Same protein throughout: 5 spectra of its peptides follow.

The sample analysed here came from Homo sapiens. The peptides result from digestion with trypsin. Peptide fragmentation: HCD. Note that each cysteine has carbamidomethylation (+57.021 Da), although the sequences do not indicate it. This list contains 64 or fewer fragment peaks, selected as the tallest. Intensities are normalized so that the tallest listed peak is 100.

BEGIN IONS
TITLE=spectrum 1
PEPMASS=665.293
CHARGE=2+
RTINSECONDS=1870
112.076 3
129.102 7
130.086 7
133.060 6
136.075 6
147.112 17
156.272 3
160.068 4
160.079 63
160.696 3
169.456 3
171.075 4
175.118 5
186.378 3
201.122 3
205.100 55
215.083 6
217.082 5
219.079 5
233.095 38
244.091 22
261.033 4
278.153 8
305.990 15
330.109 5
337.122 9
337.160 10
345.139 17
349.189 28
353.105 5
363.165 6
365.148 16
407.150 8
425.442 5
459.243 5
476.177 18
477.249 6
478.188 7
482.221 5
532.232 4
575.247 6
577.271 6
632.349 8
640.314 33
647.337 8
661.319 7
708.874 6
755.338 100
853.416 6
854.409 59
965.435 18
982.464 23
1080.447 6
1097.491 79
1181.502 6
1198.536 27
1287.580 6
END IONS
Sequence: MTDQVN[Deamidated]YQAMK
Estimated confidence: confident, 99%
Runners-up: none
Annotated peaks: 755.338 y6, 1097.491 y9, 854.409 y7, 205.100 a2, 233.095 b2, 640.314 y5, 349.189 y3, 1198.536 y10, 982.464 y8, 244.091 DQ internal, 476.177 b4, 965.435 y8-17, 345.139 TDQ internal, 147.112 y1, 278.153 y2, 129.102 y1-18, 130.086 y1-17, 215.083 b2-18, 1181.502 y10-17, 477.249 y4, 363.165 YQA internal, 575.247 b5, 136.075 imm(Y), 330.109 b3-18, 217.082 TD internal

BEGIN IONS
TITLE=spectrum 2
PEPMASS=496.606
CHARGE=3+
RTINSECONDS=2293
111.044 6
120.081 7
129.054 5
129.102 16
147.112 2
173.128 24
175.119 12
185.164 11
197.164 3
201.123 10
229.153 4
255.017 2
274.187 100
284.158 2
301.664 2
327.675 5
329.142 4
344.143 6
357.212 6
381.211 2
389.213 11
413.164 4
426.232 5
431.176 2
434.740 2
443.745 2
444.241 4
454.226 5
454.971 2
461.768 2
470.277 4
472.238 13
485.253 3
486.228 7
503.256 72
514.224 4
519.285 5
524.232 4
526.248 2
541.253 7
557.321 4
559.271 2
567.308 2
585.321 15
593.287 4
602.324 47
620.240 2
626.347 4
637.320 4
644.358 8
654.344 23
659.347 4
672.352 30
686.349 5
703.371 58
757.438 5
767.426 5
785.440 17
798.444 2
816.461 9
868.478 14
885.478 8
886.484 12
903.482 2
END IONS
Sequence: KIDN[Deamidated]ISLTVNDVR
Estimated confidence: confident, 99%
Runners-up: none
Annotated peaks: 274.187 y2, 503.256 y4, 703.371 y6, 602.324 y5, 672.352 b6, 173.128 IS-28 internal, 654.344 b6-18, 785.440 b7, 585.321 b5, 868.478 b8-18, 472.238 b4, 175.119 y1, 886.484 b8, 389.213 y3, 201.123 IS internal, 816.461 y7, 885.478 y8-18, 644.358 a6, 486.228 y4-17, 357.212 b3, 344.143 IDN[Deamidated] internal, 757.438 a7, 454.226 b4-18, 327.675 b6-18^2, 767.426 b7-18, 686.349 y6-17, 329.142 VND internal, 444.241 a4, 301.664 y5^2, 434.740 b8-18^2, 567.308 b5-18, 798.444 y7-18, 443.745 b8^2, 903.482 y8, 431.176 DN[Deamidated]IS internal, 284.158 b5-18^2

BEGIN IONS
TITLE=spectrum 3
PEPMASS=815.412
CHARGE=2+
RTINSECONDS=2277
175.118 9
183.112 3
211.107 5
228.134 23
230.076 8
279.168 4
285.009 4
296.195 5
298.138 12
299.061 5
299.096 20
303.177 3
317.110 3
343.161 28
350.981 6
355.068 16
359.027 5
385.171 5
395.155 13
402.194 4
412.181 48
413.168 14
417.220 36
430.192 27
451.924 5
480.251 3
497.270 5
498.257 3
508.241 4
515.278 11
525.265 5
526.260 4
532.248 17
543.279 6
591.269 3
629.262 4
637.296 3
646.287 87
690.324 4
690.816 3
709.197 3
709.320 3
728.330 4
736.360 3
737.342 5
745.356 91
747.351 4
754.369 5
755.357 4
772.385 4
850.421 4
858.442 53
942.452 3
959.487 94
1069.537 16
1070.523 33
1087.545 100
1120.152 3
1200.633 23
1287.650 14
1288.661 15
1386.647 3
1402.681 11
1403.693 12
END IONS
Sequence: LNDSIQTLVNDNQR
Estimated confidence: confident, 99%
Runners-up: none
Annotated peaks: 1087.545 y9, 959.487 y8, 745.356 y6, 646.287 y5, 858.442 y7, 412.181 b4-18, 417.220 y3, 1070.523 y9-17, 343.161 b3, 430.192 b4, 1200.633 y10, 228.134 b2, 299.096 NDS-18 internal, 532.248 y4, 1069.537 y9-18, 1288.661 y11 M+1, 413.168 b4-17, 1287.650 y11, 1403.693 y12 M+1, 515.278 a5, 1402.681 y12, 175.118 y1, 230.076 ND internal, 543.279 b5, 525.265 b5-18, 754.369 b7-18, 211.107 b2-17, 728.330 y6-17, 629.262 y5-17, 402.194 a4, 755.357 b7-17, 772.385 b7, 942.452 y8-17, 480.251 y8^2, 317.110 NDS internal, 303.177 y2

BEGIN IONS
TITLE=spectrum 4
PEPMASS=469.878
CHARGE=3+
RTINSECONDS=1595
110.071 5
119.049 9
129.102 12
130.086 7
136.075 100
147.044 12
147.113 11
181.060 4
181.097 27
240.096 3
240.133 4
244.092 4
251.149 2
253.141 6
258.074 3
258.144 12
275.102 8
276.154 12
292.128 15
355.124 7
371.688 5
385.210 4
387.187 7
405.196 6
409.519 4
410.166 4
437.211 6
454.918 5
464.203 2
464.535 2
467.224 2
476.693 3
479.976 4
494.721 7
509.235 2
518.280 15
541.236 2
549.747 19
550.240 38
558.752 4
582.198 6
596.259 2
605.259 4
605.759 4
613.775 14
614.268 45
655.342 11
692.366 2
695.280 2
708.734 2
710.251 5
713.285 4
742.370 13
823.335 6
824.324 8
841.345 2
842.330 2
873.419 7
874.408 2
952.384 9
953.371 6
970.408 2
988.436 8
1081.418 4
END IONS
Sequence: YQQN[Deamidated]MSHLEEK
Estimated confidence: confident, 99%
Runners-up: none
Annotated peaks: 136.075 imm(Y), 614.268 y10-17^2, 550.240 y9-17^2, 549.747 y9-18^2, 518.280 y4, 292.128 b2, 613.775 y10-18^2, 742.370 y6, 129.102 y1-18, 276.154 y2, 258.144 y2-18, 655.342 y5, 147.113 y1, 988.436 y8, 275.102 b2-17, 130.086 y1-17, 387.187 y3-18, 494.721 y8^2, 405.196 y3, 437.211 y7^2, 110.071 imm(H), 371.688 y6^2, 558.752 y9^2, 244.092 QN[Deamidated] internal, 467.224 SHLE internal, 464.535 p-17^3 M+1, 509.235 HLEE internal, 464.203 p-17^3, 251.149 HL internal

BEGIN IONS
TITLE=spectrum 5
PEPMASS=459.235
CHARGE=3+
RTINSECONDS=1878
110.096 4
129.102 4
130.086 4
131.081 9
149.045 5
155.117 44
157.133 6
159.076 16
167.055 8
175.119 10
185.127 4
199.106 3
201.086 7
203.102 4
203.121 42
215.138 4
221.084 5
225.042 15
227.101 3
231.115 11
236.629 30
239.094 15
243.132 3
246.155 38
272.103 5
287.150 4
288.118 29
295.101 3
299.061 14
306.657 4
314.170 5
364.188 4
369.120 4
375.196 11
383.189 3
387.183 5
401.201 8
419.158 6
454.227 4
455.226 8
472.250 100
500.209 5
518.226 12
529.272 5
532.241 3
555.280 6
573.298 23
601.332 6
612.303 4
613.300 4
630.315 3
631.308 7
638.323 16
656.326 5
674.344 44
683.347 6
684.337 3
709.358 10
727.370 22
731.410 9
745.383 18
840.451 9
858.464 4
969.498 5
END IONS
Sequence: VMSAEIATTPEAR
Estimated confidence: confident, 99%
Runners-up: none
Annotated peaks: 472.250 y4, 674.344 y6, 203.121 a2, 246.155 y2, 236.629 y4^2, 288.118 SAE internal, 573.298 y5, 727.370 y7-18, 745.383 y7, 159.076 SA internal, 518.226 b5, 375.196 y3, 231.115 b2, 175.119 y1, 840.451 y8-18, 131.081 SA-28 internal, 455.226 y4-17, 401.201 SAEI internal, 631.308 b6, 201.086 AE internal, 157.133 IA-28 internal, 419.158 MSAE internal, 314.170 AEI internal, 969.498 y9-18, 287.150 y5^2, 364.188 y7-18^2, 215.138 EI-28 internal, 613.300 b6-18, 203.102 TT internal, 858.464 y8, 185.127 IA internal, 684.337 b7-18, 227.101 PE internal, 199.106 TP internal, 243.132 EI internal

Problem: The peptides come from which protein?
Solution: Multimerin-1 (MMRN1, Q13201).

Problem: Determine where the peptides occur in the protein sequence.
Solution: VMSAEIATTPEAR (60-72), MTDQVNYQAMK (324-334), KIDNISLTVNDVR (341-353), LNDSIQTLVNDNQR (782-795), YQQNMSHLEEK (837-847).

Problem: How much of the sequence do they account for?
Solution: The peptides cover 62 of the 1228 residues, i.e. 5%.